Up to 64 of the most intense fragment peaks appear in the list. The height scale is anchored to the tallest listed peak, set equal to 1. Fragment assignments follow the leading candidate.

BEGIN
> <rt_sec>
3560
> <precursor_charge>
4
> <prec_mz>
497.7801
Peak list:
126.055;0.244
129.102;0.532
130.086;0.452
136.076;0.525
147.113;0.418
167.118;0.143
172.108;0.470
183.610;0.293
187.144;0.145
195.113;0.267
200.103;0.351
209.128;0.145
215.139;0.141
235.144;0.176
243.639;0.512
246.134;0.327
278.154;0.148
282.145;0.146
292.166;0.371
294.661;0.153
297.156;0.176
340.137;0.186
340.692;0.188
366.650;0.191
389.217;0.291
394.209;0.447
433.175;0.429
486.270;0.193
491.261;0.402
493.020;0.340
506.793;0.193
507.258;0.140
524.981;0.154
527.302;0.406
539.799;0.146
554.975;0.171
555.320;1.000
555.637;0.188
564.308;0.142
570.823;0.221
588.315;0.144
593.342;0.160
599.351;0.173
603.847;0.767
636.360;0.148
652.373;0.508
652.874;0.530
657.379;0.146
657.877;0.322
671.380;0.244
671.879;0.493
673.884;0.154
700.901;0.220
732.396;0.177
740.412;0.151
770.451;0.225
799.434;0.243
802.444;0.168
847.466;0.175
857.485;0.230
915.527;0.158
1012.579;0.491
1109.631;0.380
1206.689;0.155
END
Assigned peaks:
m/z 555.320: y10(2+)
m/z 603.847: y11(2+)
m/z 129.102: y1-H2O
m/z 652.874: y12(2+) 13C
m/z 652.373: y12(2+)
m/z 1012.579: y9
m/z 172.108: a2
m/z 130.086: y1-NH3
m/z 394.209: b4
m/z 147.113: y1
m/z 491.261: b5
m/z 1109.631: y10
m/z 292.166: int PPP
m/z 200.103: b2
m/z 389.217: int PPPP
m/z 700.901: y13(2+)
m/z 506.793: y9(2+)
m/z 486.270: int PPPPP
m/z 297.156: b3
m/z 599.351: int PPPPPL
m/z 802.444: y7
m/z 915.527: y8
m/z 1206.689: y11
m/z 588.315: b6
m/z 167.118: y4(3+)
Best hit: (cam)-AAPPPPPPPPPLESSPRVK (fair, 70%)

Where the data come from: Proteolysis was carried out with trypsin. Tandem mass spectra were obtained on Orbitrap Exploris 480 by means of HCD fragmentation.